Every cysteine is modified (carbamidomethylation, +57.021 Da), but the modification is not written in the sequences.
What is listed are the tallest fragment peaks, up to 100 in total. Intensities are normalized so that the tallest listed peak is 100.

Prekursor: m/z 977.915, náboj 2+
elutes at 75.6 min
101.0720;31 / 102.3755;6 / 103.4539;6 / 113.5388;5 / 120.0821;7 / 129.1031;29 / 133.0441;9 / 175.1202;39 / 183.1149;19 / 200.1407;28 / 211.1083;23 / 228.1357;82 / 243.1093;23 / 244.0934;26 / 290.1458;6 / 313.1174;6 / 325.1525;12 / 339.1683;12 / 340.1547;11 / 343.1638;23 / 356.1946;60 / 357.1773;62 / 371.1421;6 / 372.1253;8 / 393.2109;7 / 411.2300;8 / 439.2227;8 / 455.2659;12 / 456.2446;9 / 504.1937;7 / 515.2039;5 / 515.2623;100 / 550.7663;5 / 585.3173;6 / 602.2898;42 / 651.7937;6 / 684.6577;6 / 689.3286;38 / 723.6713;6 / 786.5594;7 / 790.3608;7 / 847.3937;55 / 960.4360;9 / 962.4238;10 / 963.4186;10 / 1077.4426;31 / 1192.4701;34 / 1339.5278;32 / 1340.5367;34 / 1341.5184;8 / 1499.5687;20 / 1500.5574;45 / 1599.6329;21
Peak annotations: 175.1202 = y_1, 290.1458 = y_2, 515.2623 = y_4, 602.2898 = y_5, 689.3286 = y_6, 790.3608 = y_7, 847.3937 = y_8, 962.4238 = y_9, 1077.4426 = y_10, 1192.4701 = y_11, 1339.5278 = y_12, 1499.5687 = y_13, 228.1357 = b_2, 357.1773 = b_3, 456.2446 = b_4, 211.1083 = b_2-17, 339.1683 = b_3-18, 340.1547 = b_3-17, 439.2227 = b_4-17, 200.1407 = a_2, 244.0934 = int NQ(deam), 343.1638 = int NQ(deam)V, 101.0720 = imm(Q), 120.0821 = imm(F), 133.0441 = imm(C(cam)), 963.4186 = y_9+i, 1340.5367 = y_12+i
Rank 1: LNQ(deam)VCFDDDGTSSPQDR
Confidence in the match: high, 98%
Could also be: none in contention
Chemical formula: C78H119N23O34S | Intensity explained: 70% | Bond coverage: 14 of 16 | Source protein: Nuclear pore complex protein Nup93 (NUP93, Q8N1F7) | Position in protein: 418-434 | Order taken from the database: L1-N2, P14-Q15

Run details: Organism(s): Homo sapiens. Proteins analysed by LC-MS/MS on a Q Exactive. Sample conditions: method: Q Exactive, LC-MS/MS. Digested with trypsin. Which fragmentation method? HCD.